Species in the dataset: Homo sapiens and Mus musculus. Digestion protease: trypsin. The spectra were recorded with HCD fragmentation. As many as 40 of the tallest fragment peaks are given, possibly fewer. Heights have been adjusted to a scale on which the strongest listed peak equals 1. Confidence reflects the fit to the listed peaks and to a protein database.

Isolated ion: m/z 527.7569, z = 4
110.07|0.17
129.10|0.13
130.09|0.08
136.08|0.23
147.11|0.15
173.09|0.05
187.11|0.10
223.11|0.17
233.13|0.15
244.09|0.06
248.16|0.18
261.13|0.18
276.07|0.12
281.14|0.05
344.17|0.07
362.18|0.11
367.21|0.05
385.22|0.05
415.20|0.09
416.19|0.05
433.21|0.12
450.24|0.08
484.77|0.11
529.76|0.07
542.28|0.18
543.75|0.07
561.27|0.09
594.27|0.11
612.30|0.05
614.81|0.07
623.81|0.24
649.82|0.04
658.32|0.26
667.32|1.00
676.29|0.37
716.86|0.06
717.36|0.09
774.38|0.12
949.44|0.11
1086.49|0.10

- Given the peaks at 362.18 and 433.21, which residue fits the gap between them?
  A gap of 71.03 fits alanine (A), residue mass 71.04.

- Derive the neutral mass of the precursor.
  2106.998 Da, obtained as 4 × (m/z − 1.00728).

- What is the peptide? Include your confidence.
    M(ox)LTAQDVSYDEARNLHTK (prob. 99%)

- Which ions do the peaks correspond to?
  110.07  imm. H
129.10  y1-H2O
130.09  y1-NH3
136.08  imm. Y
147.11  y1
173.09  TA internal
187.11  VS internal
233.13  a2
244.09  QD internal
248.16  y2
261.13  b2
344.17  b3-H2O
362.18  b3
367.21  y3-H2O
385.22  y3
415.20  b4-H2O
433.21  b4
484.77  y8++
542.28  y9++
561.27  b5
612.30  b6-CH4SO
614.81  y10-H2O++
623.81  y10++
658.32  y11-H2O++
676.29  b6
716.86  y12++
717.36  y12++ M+1
774.38  y13++